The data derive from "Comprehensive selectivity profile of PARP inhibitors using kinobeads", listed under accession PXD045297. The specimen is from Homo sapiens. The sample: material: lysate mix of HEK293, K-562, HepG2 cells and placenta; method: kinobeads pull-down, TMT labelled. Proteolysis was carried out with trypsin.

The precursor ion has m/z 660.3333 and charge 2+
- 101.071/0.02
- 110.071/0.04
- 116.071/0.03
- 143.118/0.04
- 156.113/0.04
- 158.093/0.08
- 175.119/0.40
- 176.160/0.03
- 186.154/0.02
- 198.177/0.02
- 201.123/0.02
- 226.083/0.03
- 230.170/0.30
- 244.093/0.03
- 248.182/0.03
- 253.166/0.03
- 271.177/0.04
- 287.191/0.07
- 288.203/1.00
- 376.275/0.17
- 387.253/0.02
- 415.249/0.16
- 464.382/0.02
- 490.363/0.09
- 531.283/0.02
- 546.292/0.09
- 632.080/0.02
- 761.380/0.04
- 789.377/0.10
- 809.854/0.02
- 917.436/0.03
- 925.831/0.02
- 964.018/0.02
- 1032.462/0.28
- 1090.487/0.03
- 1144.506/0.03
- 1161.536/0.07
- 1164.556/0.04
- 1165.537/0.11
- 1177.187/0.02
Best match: [+229.1629]-GQMNEQDIR
Confidence in the match: 0.99
Mods: a TMT 6/10/11-plex tag on the N-terminus | Formula: C50[13C]4H91N16[15N]O19S | Calculated mass: 1318.6502 Da | Mass error: +1.4 ppm | Share of listed intensity explained: 74% | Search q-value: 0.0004 | Protein match: Dual specificity mitogen-activated protein kinase kinase 5 (MAP2K5, Q13163) | Specificity: one end was not made by the enzyme
Labelled peaks:
- 101.071/0.02 <Q immonium>
- 110.071/0.04 <unknown>
- 116.071/0.03 <unknown>
- 143.118/0.04 <unknown>
- 156.113/0.04 <unknown>
- 158.093/0.08 <y1-NH3>
- 175.119/0.40 <y1>
- 176.160/0.03 <unknown>
- 186.154/0.02 <unknown>
- 198.177/0.02 <unknown>
- 201.123/0.02 <unknown>
- 226.083/0.03 <internal NE-H2O>
- 230.170/0.30 <cleaved tag>
- 244.093/0.03 <internal NE>
- 248.182/0.03 <unknown>
- 253.166/0.03 <unknown>
- 271.177/0.04 <y2-NH3>
- 287.191/0.07 <b1>
- 288.203/1.00 <y2>
- 376.275/0.17 <unknown>
- 387.253/0.02 <a2>
- 415.249/0.16 <b2>
- 464.382/0.02 <unknown>
- 490.363/0.09 <unknown>
- 531.283/0.02 <y4>
- 546.292/0.09 <b3>
- 632.080/0.02 <unknown>
- 761.380/0.04 <a5>
- 789.377/0.10 <b5>
- 809.854/0.02 <unknown>
- 917.436/0.03 <b6>
- 925.831/0.02 <unknown>
- 964.018/0.02 <unknown>
- 1032.462/0.28 <b7>
- 1090.487/0.03 <unknown>
- 1144.506/0.03 <unknown>
- 1161.536/0.07 <unknown>
- 1164.556/0.04 <unknown>
- 1165.537/0.11 <unknown>
- 1177.187/0.02 <unknown>